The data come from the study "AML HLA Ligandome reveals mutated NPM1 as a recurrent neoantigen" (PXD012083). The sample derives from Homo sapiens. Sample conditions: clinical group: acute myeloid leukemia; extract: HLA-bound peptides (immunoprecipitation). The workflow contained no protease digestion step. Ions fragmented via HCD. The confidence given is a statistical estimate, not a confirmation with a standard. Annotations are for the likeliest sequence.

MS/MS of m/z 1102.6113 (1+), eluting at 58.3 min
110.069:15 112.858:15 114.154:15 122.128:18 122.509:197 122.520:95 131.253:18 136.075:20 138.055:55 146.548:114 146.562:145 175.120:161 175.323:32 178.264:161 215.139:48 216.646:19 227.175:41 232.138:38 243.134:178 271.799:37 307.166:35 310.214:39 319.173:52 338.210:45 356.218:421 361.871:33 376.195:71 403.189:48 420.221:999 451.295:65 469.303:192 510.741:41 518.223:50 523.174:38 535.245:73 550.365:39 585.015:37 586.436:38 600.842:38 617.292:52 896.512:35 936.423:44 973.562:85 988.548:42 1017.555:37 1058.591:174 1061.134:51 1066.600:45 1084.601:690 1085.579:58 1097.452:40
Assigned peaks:
y4+ 420.221
p-H2O+ 1084.601
b3+ 356.218
b4+ 469.303
b2+ 243.134
y1+ 175.120
y9+ 973.562
y5+ 535.245
p-NH3+ 1085.579
y3+ 319.173
y6-NH3+ 617.292
y5-NH3+ 518.223
a2+ 215.139
internal II 227.175
b5-H2O+ 550.365
y2+ 232.138
Proposed sequence: EIIIVDTSGR (99%)
Elemental formula: C47H83N13O17
Calculated monoisotopic mass: 1101.6030 Da
Precursor error: +0.9 ppm
Share of listed intensity explained: 62%
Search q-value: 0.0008
From protein: Signal recognition particle subunit SRP54 (SRP54, P61011)
Taxon: Homo sapiens
Stretches of unproven order: none